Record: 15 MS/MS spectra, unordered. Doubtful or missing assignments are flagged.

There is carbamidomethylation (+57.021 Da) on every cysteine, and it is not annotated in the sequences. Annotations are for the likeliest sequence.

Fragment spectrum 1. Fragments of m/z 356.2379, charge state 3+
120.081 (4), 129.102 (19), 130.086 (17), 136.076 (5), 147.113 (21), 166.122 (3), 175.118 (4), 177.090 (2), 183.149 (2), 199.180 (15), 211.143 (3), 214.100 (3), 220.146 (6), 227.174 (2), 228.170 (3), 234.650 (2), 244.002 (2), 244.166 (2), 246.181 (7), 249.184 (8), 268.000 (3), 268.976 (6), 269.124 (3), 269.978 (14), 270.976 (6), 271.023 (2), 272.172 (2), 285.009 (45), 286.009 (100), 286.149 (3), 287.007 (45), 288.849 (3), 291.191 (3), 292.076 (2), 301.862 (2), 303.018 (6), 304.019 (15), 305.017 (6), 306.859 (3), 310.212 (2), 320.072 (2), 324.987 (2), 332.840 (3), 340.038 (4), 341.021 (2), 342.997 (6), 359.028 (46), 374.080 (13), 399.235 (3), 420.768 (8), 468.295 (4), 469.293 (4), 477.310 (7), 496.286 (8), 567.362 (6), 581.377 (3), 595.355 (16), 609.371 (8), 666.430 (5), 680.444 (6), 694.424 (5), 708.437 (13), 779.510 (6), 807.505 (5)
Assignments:
* 147.113 = y1
* 246.181 = y2
* 420.768 = y7++
* 477.310 = y8++
* 227.174 = b2
* 609.371 = b5
* 129.102 = y1-H2O
* 130.086 = y1-NH3
* 228.170 = y2-H2O
* 199.180 = a2
* 581.377 = a5
Best candidate: LIERPIVVK
Estimated probability: 90%
Elemental formula: C50H91N13O12; Calculated mass: 1065.6910 Da

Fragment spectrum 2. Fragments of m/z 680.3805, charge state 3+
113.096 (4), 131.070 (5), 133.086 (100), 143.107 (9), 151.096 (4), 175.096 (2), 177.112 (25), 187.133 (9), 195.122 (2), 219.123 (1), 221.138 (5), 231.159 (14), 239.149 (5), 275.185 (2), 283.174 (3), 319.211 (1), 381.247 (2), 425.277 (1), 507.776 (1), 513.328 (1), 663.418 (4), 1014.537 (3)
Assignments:
* 1014.537 = y9
* 507.776 = y9++
Best candidate: GIIESELVAIPAMQLALDR
Estimated probability: 60%

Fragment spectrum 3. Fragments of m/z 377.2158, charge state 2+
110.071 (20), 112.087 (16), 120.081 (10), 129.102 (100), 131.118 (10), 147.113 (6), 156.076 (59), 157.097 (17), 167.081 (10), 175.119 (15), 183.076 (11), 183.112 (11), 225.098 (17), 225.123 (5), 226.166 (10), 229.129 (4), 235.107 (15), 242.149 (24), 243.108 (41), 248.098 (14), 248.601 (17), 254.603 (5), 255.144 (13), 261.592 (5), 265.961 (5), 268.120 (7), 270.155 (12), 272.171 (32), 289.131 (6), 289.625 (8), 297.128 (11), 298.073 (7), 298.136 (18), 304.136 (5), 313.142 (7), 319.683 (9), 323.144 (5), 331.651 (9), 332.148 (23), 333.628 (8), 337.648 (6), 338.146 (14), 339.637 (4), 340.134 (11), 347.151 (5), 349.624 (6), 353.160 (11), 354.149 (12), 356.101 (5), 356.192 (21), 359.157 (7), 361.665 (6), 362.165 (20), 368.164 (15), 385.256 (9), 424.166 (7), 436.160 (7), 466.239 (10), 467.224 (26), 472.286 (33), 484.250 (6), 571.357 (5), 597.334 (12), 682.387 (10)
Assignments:
* 156.076 = y1
* 243.108 = y2
* 356.192 = y3
* 484.250 = y4
* 597.334 = y5
* 157.097 = b2
* 225.098 = y2-H2O
* 466.239 = y4-H2O
* 467.224 = y4-NH3
* 129.102 = a2
* 110.071 = imm. H
Best candidate: GVLQLSH
Estimated probability: 98%
Elemental formula: C33H56N10O10; Calculated mass: 752.4181 Da

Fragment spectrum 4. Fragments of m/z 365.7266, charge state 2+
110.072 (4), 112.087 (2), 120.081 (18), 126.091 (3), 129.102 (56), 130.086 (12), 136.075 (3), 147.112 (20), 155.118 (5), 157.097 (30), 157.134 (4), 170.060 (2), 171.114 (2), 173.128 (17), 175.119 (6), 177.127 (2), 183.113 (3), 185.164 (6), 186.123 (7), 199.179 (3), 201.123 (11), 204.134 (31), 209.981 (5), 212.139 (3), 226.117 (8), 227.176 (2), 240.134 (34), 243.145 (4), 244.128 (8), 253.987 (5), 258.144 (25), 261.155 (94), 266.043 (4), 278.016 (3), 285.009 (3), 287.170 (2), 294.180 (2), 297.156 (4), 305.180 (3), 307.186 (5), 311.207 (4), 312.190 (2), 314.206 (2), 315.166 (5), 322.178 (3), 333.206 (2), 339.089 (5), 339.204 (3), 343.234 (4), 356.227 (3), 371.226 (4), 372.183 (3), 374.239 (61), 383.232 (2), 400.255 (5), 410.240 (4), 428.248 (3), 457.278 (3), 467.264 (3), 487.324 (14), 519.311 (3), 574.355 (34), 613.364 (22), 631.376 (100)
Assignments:
* 147.112 = y1
* 204.134 = y2
* 261.155 = y3
* 374.239 = y4
* 487.324 = y5
* 574.355 = y6
* 631.376 = y7
* 157.097 = b2
* 244.128 = b3
* 130.086 = y1-NH3
* 186.123 = y2-H2O
* 243.145 = y3-H2O
* 356.227 = y4-H2O
* 613.364 = y7-H2O
* 307.186 = y7-H2O++
* 226.117 = b3-H2O
* 339.204 = b4-H2O
* 129.102 = a2
* 171.114 = int(LG)
* 173.128 = int(SL-CO)
* 183.113 = int(SL-H2O)
* 199.179 = int(LL-CO)
* 201.123 = int(SL)
* 227.176 = int(LL)
* 240.134 = int(GSL-H2O)
* 258.144 = int(GSL)
* 314.206 = int(SLL)
* 371.226 = int(GSLL)
Best candidate: VGSLLGGK
Estimated probability: 99%
Elemental formula: C32H59N9O10; Calculated mass: 729.4385 Da

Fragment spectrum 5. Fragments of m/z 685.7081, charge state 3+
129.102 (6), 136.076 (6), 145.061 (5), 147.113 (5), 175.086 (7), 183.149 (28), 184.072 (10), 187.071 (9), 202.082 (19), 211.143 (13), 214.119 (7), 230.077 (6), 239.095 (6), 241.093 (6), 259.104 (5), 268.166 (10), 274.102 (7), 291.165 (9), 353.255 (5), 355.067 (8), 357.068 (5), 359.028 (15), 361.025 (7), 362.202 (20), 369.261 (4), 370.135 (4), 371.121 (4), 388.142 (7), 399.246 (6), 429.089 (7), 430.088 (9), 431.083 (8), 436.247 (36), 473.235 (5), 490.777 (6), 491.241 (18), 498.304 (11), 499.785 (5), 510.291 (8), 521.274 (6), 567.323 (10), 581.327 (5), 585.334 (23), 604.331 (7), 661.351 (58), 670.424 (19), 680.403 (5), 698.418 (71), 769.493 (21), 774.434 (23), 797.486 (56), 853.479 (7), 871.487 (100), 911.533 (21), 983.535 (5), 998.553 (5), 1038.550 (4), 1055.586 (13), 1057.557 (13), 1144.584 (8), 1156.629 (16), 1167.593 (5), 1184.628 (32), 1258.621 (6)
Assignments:
* 147.113 = y1
* 291.165 = y3
* 362.202 = y4
* 491.241 = y5
* 604.331 = y6
* 661.351 = y7
* 774.434 = y8
* 871.487 = y9
* 436.247 = y9++
* 1057.557 = y11
* 1144.584 = y12
* 1258.621 = y13
* 369.261 = b3
* 498.304 = b4
* 585.334 = b5
* 698.418 = b6
* 797.486 = b7
* 399.246 = b7++
* 911.533 = b8
* 998.553 = b9
* 499.785 = b9++
* 1055.586 = b10
* 1184.628 = b11
* 129.102 = y1-H2O
* 473.235 = y5-H2O
* 853.479 = y9-H2O
* 567.323 = b5-H2O
* 680.403 = b6-H2O
* 490.777 = b9-H2O++
* 1038.550 = b10-NH3
* 1167.593 = b11-NH3
* 670.424 = a6
* 769.493 = a7
* 1156.629 = a11
* 145.061 = int(SG)
* 183.149 = int(PL-CO)
* 184.072 = int(NS-H2O)
* 187.071 = int(GE)
* 202.082 = int(NS)
* 211.143 = int(PL)
* 214.119 = int(VN)
* 241.093 = int(NSG-H2O)
* 259.104 = int(NSG)
* 268.166 = int(PLG)
* 274.102 = int(SGE)
* 510.291 = int(PLGLE)
* 581.327 = int(PLGLEA)
Best candidate: RVIESLVNSGEPLGLEAGSK
Estimated probability: 99%
Elemental formula: C88H151N25O31; Calculated mass: 2054.1008 Da

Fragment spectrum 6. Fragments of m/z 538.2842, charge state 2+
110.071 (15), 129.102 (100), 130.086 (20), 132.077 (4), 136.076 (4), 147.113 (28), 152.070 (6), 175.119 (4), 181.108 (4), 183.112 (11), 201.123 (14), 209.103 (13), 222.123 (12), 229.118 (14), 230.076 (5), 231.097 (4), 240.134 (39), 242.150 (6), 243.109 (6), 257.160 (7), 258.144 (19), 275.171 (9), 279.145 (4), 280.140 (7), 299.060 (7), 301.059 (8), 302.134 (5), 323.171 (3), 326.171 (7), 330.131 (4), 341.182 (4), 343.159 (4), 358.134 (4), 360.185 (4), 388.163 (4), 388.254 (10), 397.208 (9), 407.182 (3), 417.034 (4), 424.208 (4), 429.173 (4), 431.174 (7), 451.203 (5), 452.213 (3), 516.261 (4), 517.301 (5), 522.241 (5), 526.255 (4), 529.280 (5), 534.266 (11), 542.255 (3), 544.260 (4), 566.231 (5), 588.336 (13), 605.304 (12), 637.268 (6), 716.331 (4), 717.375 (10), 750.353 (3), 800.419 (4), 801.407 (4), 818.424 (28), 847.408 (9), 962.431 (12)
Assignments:
* 147.113 = y1
* 275.171 = y2
* 388.254 = y3
* 517.301 = y4
* 588.336 = y5
* 717.375 = y6
* 818.424 = y7
* 258.144 = b2
* 280.140 = b5++
* 801.407 = b7
* 129.102 = y1-H2O
* 130.086 = y1-NH3
* 257.160 = y2-H2O
* 800.419 = y7-H2O
* 240.134 = b2-H2O
* 341.182 = b3-H2O
* 529.280 = parent-H2O++
* 302.134 = int(TEA)
* 330.131 = int(EAE)
* 431.174 = int(TEAE)
Best candidate: EKTEAELQK
Estimated probability: 99%
Elemental formula: C45H78N12O18; Calculated mass: 1074.5557 Da

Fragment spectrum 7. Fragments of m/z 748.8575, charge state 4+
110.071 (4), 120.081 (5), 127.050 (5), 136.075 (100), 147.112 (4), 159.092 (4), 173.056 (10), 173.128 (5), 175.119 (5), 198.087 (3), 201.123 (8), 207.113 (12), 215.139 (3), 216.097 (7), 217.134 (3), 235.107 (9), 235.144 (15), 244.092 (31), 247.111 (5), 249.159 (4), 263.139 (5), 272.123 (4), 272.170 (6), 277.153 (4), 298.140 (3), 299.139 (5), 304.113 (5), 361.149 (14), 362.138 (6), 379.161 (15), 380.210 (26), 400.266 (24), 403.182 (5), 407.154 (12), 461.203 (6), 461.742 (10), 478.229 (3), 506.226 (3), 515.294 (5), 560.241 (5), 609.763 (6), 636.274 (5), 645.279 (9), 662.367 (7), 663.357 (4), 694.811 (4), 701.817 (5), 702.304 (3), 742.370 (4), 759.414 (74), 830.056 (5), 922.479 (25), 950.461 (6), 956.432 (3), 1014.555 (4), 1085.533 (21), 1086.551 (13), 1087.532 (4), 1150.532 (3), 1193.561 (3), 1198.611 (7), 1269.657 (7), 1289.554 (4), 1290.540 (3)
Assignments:
* 175.119 = y1
* 272.170 = y2
* 400.266 = y3
* 515.294 = y4
* 662.367 = y5
* 759.414 = y6
* 380.210 = y6++
* 922.479 = y7
* 461.742 = y7++
* 1085.533 = y8
* 1198.611 = y9
* 1269.657 = y10
* 950.461 = y15++
* 1193.561 = y20++
* 173.056 = b2
* 244.092 = b3
* 407.154 = b4
* 506.226 = b5
* 216.097 = a3
* 379.161 = a4
* 478.229 = a5
* 173.128 = int(VT-CO)
* 201.123 = int(VT)
* 207.113 = int(AY-CO)
* 235.107 = int(AY)
* 235.144 = int(YV-CO)
* 249.159 = int(LY-CO)
* 263.139 = int(YV)
* 272.123 = int(DVG)
* 277.153 = int(LY)
* 304.113 = int(TSD)
* 403.182 = int(VTSD)
* 110.071 = imm. H
* 120.081 = imm. F
* 136.075 = imm. Y
Best candidate: GDAYVTSDVGQHQM[Oxidation]FAALYYPFDKPR
Estimated probability: 99%
Elemental formula: C136H194N34O41S; Calculated mass: 2991.3861 Da

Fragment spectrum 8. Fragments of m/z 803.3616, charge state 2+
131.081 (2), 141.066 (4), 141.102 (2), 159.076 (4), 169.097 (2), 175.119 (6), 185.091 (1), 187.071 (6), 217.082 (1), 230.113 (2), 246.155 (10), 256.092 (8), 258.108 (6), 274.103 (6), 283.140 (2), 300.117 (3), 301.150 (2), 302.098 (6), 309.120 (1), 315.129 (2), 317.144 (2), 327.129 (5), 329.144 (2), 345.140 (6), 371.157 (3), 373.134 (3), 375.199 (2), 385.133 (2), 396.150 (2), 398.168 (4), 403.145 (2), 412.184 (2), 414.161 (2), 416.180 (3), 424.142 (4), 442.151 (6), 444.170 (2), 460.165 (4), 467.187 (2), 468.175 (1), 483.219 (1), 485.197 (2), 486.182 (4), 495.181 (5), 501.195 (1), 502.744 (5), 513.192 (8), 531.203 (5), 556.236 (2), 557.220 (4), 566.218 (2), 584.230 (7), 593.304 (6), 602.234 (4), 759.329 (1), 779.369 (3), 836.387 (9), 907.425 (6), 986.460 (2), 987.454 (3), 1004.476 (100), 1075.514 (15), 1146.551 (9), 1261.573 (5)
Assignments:
* 175.119 = y1
* 246.155 = y2
* 375.199 = y3
* 593.304 = y5
* 779.369 = y7
* 836.387 = y8
* 907.425 = y9
* 1004.476 = y10
* 502.744 = y10++
* 1075.514 = y11
* 1146.551 = y12
* 1261.573 = y13
* 159.076 = b2
* 274.103 = b3
* 345.140 = b4
* 460.165 = b5
* 531.203 = b6
* 602.234 = b7
* 986.460 = y10-H2O
* 987.454 = y10-NH3
* 141.066 = b2-H2O
* 256.092 = b3-H2O
* 327.129 = b4-H2O
* 442.151 = b5-H2O
* 513.192 = b6-H2O
* 584.230 = b7-H2O
* 131.081 = a2
* 317.144 = a4
* 141.102 = int(AP-CO)
* 169.097 = int(AP)
* 187.071 = int(DA)
* 217.082 = int(TD)
* 258.108 = int(ADA)
* 283.140 = int(PAGG)
* 302.098 = int(DAD)
* 315.129 = int(AGGE)
* 329.144 = int(ADAA)
* 373.134 = int(DADA)
* 403.145 = int(TDAD)
* 412.184 = int(PAGGE)
* 483.219 = int(PAGGEA)
Best candidate: GTDADAAPAGGEAFEAR
Estimated probability: 99%
Elemental formula: C66H100N20O27; Calculated mass: 1604.7067 Da

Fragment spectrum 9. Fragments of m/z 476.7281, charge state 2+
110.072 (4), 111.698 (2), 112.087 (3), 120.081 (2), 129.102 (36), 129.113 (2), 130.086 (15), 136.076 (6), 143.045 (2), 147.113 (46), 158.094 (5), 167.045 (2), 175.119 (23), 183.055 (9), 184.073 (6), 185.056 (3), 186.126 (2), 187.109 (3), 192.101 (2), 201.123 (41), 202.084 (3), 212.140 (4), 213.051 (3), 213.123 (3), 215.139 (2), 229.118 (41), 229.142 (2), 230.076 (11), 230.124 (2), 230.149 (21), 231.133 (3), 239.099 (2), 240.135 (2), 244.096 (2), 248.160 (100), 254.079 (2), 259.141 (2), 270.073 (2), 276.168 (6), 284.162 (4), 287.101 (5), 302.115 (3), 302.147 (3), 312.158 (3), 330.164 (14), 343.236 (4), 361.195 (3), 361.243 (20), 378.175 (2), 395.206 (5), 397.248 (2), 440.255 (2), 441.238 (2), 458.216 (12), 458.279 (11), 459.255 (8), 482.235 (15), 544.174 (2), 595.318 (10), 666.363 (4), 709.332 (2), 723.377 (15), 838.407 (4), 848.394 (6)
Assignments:
* 175.119 = y1
* 395.206 = y3
* 482.235 = y4
* 595.318 = y5
* 666.363 = y6
* 723.377 = y7
* 838.407 = y8
* 230.076 = b2
* 287.101 = b3
* 158.094 = y1-NH3
* 378.175 = y3-NH3
* 213.051 = b2-NH3
* 270.073 = b3-NH3
* 202.084 = a2
* 112.087 = imm. R-NH3
* 129.113 = imm. R
* 136.076 = imm. Y
Best candidate: NDGALSGYR
Estimated probability: 99%
Elemental formula: C39H61N13O15; Calculated mass: 951.4410 Da

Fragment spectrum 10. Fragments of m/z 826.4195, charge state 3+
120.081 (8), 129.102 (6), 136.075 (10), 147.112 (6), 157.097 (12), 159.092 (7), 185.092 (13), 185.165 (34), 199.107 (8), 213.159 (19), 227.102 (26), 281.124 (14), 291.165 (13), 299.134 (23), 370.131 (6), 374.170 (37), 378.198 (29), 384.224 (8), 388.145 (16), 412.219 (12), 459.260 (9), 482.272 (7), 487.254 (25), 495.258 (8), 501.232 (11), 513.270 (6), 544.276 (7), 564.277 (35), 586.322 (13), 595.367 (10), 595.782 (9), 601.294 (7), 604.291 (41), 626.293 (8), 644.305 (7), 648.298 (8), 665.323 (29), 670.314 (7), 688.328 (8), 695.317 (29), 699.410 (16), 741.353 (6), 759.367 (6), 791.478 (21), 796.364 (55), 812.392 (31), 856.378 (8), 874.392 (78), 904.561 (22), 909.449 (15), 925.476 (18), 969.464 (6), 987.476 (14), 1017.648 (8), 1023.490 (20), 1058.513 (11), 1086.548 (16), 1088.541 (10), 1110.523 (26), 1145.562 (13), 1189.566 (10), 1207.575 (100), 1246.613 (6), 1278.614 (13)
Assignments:
* 147.112 = y1
* 291.165 = y3
* 378.198 = y4
* 564.277 = y5
* 695.317 = y6
* 796.364 = y7
* 909.449 = y8
* 1023.490 = y9
* 1110.523 = y10
* 1207.575 = y11
* 604.291 = y11++
* 1278.614 = y12
* 213.159 = b2
* 586.322 = b5
* 699.410 = b6
* 1086.548 = b11
* 129.102 = y1-H2O
* 595.782 = y11-NH3++
* 185.165 = a2
* 157.097 = int(PS-CO)
* 185.092 = int(PS)
* 199.107 = int(PE-CO)
* 227.102 = int(PE)
* 281.124 = int(PSN-H2O)
* 299.134 = int(PSN)
* 374.170 = int(PEF)
* 412.219 = int(PSNL)
* 487.254 = int(LPEF)
* 513.270 = int(PSNLT)
* 544.276 = int(PEFLG)
* 601.294 = int(PEFLGG)
* 644.305 = int(PSNLTM)
* 120.081 = imm. F
* 159.092 = imm. W
Best candidate: VLPEFLGGSADLAPSNLTMWSGSK
Estimated probability: 99%
Elemental formula: C111H173N27O35S; Calculated mass: 2476.2308 Da

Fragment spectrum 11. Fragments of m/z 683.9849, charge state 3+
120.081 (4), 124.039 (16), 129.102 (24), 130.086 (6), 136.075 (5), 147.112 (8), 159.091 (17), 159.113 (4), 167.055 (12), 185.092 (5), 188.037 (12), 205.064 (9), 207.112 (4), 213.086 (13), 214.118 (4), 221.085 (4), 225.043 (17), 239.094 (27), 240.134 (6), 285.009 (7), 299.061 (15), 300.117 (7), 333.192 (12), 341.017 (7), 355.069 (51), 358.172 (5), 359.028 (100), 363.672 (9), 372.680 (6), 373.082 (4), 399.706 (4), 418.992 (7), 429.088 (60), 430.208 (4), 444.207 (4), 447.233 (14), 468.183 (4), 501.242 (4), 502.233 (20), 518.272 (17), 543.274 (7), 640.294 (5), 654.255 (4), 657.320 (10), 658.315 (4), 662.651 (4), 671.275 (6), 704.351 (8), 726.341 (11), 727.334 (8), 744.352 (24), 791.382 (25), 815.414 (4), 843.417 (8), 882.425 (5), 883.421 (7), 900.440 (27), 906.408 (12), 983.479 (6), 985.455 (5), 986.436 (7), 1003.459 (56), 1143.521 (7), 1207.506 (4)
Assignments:
* 147.112 = y1
* 333.192 = y2
* 447.233 = y3
* 518.272 = y4
* 704.351 = y5
* 791.382 = y6
* 906.408 = y7
* 1003.459 = y8
* 502.233 = y8++
* 1207.506 = y10
* 444.207 = b4
* 543.274 = b5
* 657.320 = b6
* 744.352 = b7
* 372.680 = b7++
* 843.417 = b8
* 900.440 = b9
* 129.102 = y1-H2O
* 130.086 = y1-NH3
* 430.208 = y3-NH3
* 501.242 = y4-NH3
* 985.455 = y8-H2O
* 986.436 = y8-NH3
* 1143.521 = y10-CH4SO
* 240.134 = b2-H2O
* 640.294 = b6-NH3
* 726.341 = b7-H2O
* 363.672 = b7-H2O++
* 882.425 = b9-H2O
* 883.421 = b9-NH3
* 983.479 = b10-CH4SO
* 662.651 = parent-CH4SO+++
* 185.092 = int(PD-CO)
* 205.064 = int(GM[Oxidation])
* 213.086 = int(PD)
* 214.118 = int(VN)
* 300.117 = int(PDS)
* 358.172 = int(NSVG)
* 671.275 = int(PDSWAN)
* 159.091 = imm. W
Best candidate: KEGEVNSVGM[Oxidation]PDSWANWK
Estimated probability: 99%
Elemental formula: C89H132N24O30S; Calculated mass: 2048.9262 Da

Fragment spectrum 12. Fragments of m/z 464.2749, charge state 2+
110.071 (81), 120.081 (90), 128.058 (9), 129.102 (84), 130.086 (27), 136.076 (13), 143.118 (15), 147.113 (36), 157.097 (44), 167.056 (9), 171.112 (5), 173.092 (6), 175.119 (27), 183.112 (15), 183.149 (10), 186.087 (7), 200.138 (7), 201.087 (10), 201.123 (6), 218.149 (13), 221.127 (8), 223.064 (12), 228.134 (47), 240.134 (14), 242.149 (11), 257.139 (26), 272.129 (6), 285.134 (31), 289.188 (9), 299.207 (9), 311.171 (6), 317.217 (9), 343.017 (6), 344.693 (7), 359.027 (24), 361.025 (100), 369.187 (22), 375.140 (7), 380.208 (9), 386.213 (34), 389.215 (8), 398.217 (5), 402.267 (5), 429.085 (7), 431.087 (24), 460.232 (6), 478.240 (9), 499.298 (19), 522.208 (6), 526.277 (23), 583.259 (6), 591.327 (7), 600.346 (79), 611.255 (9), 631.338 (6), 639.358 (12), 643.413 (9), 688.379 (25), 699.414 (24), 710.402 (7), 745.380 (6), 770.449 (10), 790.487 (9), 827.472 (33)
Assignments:
* 147.113 = y1
* 218.149 = y2
* 289.188 = y3
* 402.267 = y4
* 643.413 = y6
* 790.487 = y7
* 285.134 = b2
* 398.217 = b3
* 526.277 = b4
* 639.358 = b5
* 710.402 = b6
* 129.102 = y1-H2O
* 130.086 = y1-NH3
* 200.138 = y2-H2O
* 201.123 = y2-NH3
* 380.208 = b3-H2O
* 257.139 = a2
* 389.215 = int(FLQ)
* 110.071 = imm. H
* 120.081 = imm. F
Best candidate: HFLQIAAK
Estimated probability: 99%
Elemental formula: C44H70N12O10; Calculated mass: 926.5338 Da

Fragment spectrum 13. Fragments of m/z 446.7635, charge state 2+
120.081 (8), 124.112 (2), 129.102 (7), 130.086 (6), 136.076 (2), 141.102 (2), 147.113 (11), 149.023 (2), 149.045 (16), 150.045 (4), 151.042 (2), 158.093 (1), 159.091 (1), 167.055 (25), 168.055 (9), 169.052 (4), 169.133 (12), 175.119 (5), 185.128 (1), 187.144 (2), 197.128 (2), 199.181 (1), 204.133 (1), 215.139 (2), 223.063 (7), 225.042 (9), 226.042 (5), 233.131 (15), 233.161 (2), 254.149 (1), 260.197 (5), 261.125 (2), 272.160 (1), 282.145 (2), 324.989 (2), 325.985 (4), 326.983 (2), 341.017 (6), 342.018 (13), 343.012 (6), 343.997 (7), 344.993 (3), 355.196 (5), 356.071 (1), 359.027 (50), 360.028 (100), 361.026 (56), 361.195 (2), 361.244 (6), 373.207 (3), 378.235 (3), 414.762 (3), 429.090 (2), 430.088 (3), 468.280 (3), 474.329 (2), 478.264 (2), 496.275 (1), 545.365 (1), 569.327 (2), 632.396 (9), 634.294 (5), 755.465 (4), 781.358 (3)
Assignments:
* 147.113 = y1
* 260.197 = y2
* 361.244 = y3
* 474.329 = y4
* 545.365 = y5
* 632.396 = y6
* 261.125 = b2
* 129.102 = y1-H2O
* 130.086 = y1-NH3
* 197.128 = b2-CH4SO
* 355.196 = b4-CH4SO
* 468.280 = b5-CH4SO
* 569.327 = b6-CH4SO
* 233.131 = a2
* 414.762 = parent-CH4SO++
Best candidate: M[Oxidation]ISAITLK
Estimated probability: 90%
Elemental formula: C39H73N9O12S; Calculated mass: 891.5099 Da

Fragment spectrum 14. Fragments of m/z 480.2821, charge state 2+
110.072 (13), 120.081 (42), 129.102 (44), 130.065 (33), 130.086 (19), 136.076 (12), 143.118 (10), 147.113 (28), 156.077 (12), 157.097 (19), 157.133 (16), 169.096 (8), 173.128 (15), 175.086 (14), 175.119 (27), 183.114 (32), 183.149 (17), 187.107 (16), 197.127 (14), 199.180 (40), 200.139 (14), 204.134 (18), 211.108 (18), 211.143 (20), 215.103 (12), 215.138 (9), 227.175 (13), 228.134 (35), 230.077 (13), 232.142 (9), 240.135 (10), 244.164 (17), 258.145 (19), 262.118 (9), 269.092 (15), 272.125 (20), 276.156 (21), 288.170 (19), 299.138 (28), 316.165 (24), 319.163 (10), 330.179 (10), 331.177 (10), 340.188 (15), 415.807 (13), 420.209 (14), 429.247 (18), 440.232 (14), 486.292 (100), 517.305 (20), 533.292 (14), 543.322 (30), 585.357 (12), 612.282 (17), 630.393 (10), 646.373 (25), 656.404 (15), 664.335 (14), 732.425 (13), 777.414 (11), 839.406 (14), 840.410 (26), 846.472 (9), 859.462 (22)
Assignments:
* 147.113 = y1
* 276.156 = y2
* 486.292 = y4
* 585.357 = y5
* 732.425 = y6
* 846.472 = y7
* 228.134 = b2
* 129.102 = y1-H2O
* 130.086 = y1-NH3
* 258.145 = y2-H2O
* 211.108 = b2-NH3
* 200.139 = a2
* 340.188 = int(PIE)
* 120.081 = imm. F
Best candidate: LNFVPIEK
Estimated probability: 99%
Elemental formula: C46H74N10O12; Calculated mass: 958.5488 Da

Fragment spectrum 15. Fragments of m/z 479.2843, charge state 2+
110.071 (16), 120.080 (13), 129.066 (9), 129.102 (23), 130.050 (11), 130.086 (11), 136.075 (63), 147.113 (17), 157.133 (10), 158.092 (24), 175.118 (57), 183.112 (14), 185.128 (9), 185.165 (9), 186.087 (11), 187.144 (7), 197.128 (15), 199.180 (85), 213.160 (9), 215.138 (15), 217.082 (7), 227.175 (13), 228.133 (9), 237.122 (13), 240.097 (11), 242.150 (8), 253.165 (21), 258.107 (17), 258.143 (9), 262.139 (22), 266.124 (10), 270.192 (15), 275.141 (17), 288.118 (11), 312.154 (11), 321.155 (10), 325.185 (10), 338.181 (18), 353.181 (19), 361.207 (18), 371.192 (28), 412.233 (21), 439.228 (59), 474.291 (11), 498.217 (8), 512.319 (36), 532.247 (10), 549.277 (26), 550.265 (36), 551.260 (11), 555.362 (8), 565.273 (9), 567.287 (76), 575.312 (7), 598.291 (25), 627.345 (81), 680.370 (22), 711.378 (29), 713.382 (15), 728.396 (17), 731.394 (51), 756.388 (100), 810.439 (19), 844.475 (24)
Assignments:
* 147.113 = y1
* 262.139 = y2
* 361.207 = y3
* 474.291 = y4
* 731.394 = y6
* 844.475 = y7
* 227.175 = b2
* 129.102 = y1-H2O
* 130.086 = y1-NH3
* 713.382 = y6-H2O
* 199.180 = a2
Best candidate: IIEQLVDK
Estimated probability: 99%
Elemental formula: C43H76N10O14; Calculated mass: 956.5542 Da

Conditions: Protease for the digest: trypsin. Peptides were fragmented with HCD and the spectra were recorded on Q Exactive.